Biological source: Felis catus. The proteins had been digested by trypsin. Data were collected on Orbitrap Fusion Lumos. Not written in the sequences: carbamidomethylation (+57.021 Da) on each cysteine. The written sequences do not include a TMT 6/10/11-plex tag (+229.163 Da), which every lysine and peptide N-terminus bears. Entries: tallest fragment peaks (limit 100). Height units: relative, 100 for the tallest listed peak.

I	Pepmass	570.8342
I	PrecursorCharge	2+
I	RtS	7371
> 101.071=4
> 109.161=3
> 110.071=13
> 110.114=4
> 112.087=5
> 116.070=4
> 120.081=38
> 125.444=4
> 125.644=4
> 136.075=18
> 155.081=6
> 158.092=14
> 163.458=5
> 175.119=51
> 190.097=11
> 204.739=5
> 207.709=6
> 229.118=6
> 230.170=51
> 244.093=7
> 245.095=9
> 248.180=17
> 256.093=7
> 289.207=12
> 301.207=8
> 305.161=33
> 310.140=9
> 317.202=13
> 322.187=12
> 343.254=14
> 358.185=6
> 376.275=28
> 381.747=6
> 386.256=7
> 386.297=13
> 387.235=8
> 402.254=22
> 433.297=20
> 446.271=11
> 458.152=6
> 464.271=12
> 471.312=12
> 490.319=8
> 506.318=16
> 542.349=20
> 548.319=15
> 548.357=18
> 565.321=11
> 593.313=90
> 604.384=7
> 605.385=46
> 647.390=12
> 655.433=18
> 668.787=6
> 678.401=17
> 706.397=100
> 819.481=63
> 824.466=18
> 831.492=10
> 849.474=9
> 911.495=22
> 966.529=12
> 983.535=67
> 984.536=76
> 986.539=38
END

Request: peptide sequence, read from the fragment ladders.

From precursor m/z 570.8342 and charge 2+, the neutral mass comes to 1139.654 Da.

y ions read from the C-terminal end; the starting point is water plus a proton (19.018):
y1 175.119: +156.101 = R
y2 322.187: +147.068 = F
y4 548.357: +226.170 = maybe L/I + L/I
y6 824.466: +276.109 = possibly E + F (order not shown)
MH+ - last y ion: 316.20 = S with the terminal +229.16

From the N-terminus, the b series, with one proton (1.007) as its origin:
b1 317.202: +316.195 = S with the terminal +229.16
b2 464.271: +147.069 = F
b3 593.313: +129.042 = E
b4 706.397: +113.084 = L/I
b5 819.481: +113.084 = L/I
Beyond the last b ion, up to the whole peptide (MH+, less water): 303.17 = possibly F + R (order not shown)

The peptide comes out as SFEIIFR, calculated mass 1139.654 Da. The steps do not tell L from I, so the letters chosen there are not shown by the ladders.

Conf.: firm
Explained peaks: y1 175.119 | y2 322.187 | y4 548.357 | y6 824.466 | b1 317.202 | b2 464.271 | b3 593.313 | b4 706.397 | b5 819.481 | y1-NH3 158.092 | y2-NH3 305.161 | a1 289.207 | a3 565.321 | a4 678.401 | immonium R-NH3 112.087 | immonium F 120.081 | cleaved tag 230.170